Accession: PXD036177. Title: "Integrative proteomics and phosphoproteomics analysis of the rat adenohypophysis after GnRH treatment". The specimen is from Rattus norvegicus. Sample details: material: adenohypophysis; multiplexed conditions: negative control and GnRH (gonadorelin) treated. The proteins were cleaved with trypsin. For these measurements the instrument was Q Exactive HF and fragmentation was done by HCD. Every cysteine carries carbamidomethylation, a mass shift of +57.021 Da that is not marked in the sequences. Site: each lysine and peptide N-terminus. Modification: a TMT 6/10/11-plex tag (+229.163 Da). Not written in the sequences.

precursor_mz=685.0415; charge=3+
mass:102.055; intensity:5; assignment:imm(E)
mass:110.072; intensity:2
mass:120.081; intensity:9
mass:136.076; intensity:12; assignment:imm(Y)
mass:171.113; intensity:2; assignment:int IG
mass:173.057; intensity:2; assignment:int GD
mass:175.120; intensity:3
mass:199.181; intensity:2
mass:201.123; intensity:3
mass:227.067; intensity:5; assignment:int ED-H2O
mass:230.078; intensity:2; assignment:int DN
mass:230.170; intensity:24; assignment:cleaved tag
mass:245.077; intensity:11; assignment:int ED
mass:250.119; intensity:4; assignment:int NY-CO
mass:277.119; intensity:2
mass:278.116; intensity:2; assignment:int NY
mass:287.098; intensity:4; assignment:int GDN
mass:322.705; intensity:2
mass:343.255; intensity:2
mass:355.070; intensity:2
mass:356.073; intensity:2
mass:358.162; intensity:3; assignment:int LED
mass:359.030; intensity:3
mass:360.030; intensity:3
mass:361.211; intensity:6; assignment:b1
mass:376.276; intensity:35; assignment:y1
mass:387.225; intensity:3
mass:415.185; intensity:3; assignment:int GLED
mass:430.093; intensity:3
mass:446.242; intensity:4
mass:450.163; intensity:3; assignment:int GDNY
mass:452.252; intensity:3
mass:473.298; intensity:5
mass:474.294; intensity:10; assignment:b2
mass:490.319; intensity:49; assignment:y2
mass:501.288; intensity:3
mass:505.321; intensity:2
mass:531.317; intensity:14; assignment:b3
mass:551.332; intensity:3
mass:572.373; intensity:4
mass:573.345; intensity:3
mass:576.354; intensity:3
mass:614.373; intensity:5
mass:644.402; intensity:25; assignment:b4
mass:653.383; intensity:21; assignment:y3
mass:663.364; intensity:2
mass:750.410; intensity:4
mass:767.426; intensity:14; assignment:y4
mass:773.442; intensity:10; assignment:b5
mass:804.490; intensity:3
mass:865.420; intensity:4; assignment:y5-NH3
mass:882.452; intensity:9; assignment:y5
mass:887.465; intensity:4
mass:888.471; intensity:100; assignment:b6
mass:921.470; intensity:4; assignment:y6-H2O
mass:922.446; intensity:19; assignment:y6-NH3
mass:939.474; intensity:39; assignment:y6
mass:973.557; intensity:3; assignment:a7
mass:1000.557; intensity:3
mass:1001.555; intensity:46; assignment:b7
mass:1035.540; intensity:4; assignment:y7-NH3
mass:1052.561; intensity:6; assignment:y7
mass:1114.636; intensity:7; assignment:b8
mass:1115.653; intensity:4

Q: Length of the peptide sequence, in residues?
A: 14 amino acid residues.

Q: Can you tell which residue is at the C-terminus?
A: K, that is, lysine.

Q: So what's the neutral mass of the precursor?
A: Using (m/z − 1.00728) × 3, the mass is 2052.103 Da.

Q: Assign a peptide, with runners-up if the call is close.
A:
* MIGLEDLIGDNYNK - 99%

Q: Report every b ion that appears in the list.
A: b1, b2, b3, b4, b5, b6, b7 and b8.